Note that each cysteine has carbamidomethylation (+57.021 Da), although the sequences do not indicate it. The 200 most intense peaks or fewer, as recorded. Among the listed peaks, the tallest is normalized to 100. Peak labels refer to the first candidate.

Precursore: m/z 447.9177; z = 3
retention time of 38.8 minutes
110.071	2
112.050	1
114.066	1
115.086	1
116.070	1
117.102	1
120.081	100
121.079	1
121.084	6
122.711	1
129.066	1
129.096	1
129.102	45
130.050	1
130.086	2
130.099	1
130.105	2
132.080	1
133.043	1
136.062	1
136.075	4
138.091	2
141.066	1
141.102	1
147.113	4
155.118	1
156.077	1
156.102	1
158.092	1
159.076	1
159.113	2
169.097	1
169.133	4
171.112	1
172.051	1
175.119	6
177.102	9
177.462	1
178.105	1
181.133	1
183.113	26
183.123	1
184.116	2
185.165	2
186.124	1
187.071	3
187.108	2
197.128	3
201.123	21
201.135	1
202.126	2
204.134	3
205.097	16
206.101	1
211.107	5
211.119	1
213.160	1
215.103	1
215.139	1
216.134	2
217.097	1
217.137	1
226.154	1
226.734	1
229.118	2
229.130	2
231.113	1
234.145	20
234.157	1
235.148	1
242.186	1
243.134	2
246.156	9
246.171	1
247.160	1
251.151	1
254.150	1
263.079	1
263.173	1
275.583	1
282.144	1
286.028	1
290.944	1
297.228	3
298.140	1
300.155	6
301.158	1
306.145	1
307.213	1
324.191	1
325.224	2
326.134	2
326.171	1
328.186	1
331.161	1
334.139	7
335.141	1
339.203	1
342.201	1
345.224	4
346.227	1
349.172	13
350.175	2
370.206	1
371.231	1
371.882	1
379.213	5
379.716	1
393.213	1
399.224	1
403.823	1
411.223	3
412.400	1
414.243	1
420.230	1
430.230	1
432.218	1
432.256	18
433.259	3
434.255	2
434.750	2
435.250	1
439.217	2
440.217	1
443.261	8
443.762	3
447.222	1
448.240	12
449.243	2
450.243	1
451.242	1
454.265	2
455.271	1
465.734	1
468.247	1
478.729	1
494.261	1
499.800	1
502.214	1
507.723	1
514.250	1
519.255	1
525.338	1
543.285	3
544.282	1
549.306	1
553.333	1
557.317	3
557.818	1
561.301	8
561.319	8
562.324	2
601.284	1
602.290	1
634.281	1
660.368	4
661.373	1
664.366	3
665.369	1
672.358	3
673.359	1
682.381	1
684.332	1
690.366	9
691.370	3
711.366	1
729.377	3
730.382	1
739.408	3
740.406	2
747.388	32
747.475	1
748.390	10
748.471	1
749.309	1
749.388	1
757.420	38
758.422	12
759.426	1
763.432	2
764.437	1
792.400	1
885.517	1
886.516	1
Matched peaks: y1 (175.119); y2 (246.156); y3 (345.224); y4 (432.256); y5 (561.301); y6 (660.368); y7 (757.420); y7^2 (379.213); y8 (885.517); y8^2 (443.261); y9^2 (499.800); y10^2 (557.317); y10^3 (371.882); b2 (229.118); b6 (682.381); y1-NH3 (158.092); y2-NH3 (229.130); y4-H2O (414.243); y5-H2O (543.285); y7-H2O (739.408); y7-H2O^2 (370.206); y8-H2O^2 (434.255); y8-NH3^2 (434.750); b2-H2O (211.107); b3-H2O (326.134); b4-H2O (439.217); b6-H2O (664.366); b7-H2O (763.432); a2 (201.123); int KPV (325.224); int PVE (326.171); int VDI (328.186); int DIKP (454.265); a2 iso1 (202.126); y2 iso1 (247.160); y3 iso1 (346.227); y7^2 iso1 (379.716); y4 iso1 (433.259); y8-NH3^2 iso1 (435.250); b4-H2O iso1 (440.217); y8^2 iso1 (443.762); int DIKP iso1 (455.271); y10^2 iso1 (557.818); y6 iso1 (661.373); b6-H2O iso1 (665.369); y7-H2O iso1 (740.406); y7 iso1 (758.422); y7 iso2 (759.426); b7-H2O iso1 (764.437); y8 iso1 (886.516)
Best hit: EVDIKPVESVAR
Assignment confidence: 99%
PTMs: none | Calculated mass: 1340.7300 Da | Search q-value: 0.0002 | Precursor neutral mass: 1340.731 Da | Stretches of unproven order: E1-V2

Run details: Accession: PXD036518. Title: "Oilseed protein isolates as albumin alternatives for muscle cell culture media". Conditions of this sample: organism: Brassica napus; material: rapeseed protein isolate; extract: alkaline extraction, acid precipitation, soluble at pH 7.2, ultrafiltration 3 kDa. Protease: trypsin. Spectra were recorded on Orbitrap Exploris 480 using HCD fragmentation.